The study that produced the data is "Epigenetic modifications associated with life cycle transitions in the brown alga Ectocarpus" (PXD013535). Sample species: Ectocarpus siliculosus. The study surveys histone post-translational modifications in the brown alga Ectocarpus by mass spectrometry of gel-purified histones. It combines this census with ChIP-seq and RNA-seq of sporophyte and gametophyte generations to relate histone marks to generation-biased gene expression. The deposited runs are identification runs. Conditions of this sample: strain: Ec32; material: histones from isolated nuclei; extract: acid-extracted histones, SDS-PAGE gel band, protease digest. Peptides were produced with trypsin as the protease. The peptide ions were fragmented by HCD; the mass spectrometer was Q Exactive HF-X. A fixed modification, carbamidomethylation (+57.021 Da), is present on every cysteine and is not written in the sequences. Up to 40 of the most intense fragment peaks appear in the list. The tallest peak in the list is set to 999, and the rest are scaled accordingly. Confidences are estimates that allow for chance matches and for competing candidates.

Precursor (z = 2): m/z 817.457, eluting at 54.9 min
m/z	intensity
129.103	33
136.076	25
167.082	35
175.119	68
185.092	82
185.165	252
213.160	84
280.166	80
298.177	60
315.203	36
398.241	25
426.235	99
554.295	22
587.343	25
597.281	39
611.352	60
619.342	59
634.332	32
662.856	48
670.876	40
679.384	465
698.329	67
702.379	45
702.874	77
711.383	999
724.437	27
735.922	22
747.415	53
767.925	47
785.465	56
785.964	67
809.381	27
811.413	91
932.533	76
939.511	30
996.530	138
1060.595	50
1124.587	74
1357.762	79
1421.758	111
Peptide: VIPSLQGKLTGM[Oxidation]AFR 0.99
Calculated monoisotopic mass: 1632.9021 Da | Bond coverage: 11 of 14 | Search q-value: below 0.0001 | Species: Ectocarpus siliculosus
Labelled peaks: [(711.383, "y13^2"), (679.384, "y13-CH4SO^2"), (185.165, "a2"), (996.530, "y9"), (1421.758, "y13"), (426.235, "int PSLQ"), (811.413, "y7"), (213.160, "b2"), (185.092, "int PS"), (280.166, "int IPS-H2O"), (1357.762, "y13-CH4SO"), (702.874, "y13-NH3^2"), (932.533, "y9-CH4SO"), (1124.587, "y10"), (175.119, "y1"), (785.964, "prec-CH4SO^2 iso1"), (698.329, "y6"), (611.352, "int PSLQGK"), (298.177, "int IPS"), (619.342, "y11^2"), (785.465, "prec-CH4SO^2"), (747.415, "y7-CH4SO"), (1060.595, "y10-CH4SO"), (662.856, "y12^2"), (767.925, "y14^2"), (702.379, "y13-H2O^2"), (597.281, "y5"), (167.082, "int PS-H2O"), (634.332, "y6-CH4SO"), (939.511, "y8"), (587.343, "y11-CH4SO^2"), (735.922, "y14-CH4SO^2")]